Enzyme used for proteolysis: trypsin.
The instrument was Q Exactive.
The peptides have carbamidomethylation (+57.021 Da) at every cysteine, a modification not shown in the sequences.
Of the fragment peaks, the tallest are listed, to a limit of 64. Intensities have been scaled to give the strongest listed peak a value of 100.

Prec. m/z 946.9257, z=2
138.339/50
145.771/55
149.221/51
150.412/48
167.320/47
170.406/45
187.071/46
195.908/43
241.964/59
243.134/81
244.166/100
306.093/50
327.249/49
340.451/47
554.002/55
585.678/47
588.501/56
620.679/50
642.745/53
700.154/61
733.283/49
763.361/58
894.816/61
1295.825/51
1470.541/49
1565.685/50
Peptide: IESGEEEENLFDEQPK, toss-up
Matched peaks: {"b2": 243.134, "y2": 244.166, "y6": 763.361}